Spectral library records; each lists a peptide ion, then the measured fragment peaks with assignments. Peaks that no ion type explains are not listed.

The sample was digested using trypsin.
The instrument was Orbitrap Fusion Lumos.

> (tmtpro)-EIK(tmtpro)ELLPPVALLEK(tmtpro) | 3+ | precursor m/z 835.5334
365.2170,0.209 [internal PPVA]
451.3194,0.533 [y(1)]
554.8453,0.438 [b(4)²⁺]
580.3627,0.307 [y(2)]
585.8732,0.645 [y(8)²⁺]
611.3882,0.786 [b(5)²⁺]
667.9280,1.000 [b(6)²⁺]
693.4435,0.450 [y(3)]
806.5305,0.211 [y(4)]
1170.7395,0.516 [y(8)]
1334.8408,0.273 [b(6)]
Estimated confidence: very high, 99%

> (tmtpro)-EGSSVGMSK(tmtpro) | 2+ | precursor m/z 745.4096
305.2137,0.180 [whole tag]
406.2625,0.154 [a(1)]
434.2560,0.522 [b(1)]
451.3185,0.361 [y(1)]
491.2759,0.112 [b(2)]
538.3500,0.452 [y(2)]
578.3109,0.235 [b(3)]
637.3480,0.152 [a(4)]
647.3325,0.108 [b(4)-H2O]
665.3402,0.481 [b(4)]
669.3926,0.223 [y(3)]
726.4125,1.000 [y(4)]
736.4095,0.395 [precursor-H2O²⁺]
764.4088,0.462 [b(5)]
821.4324,0.433 [b(6)]
825.4819,0.210 [y(5)]
912.5164,0.268 [y(6)]
924.4789,0.114 [a(7)]
952.4727,0.346 [b(7)]
999.5427,0.135 [y(7)]
1039.5017,0.222 [b(8)]
1056.5664,0.471 [y(8)]
Estimated confidence: very high, 99%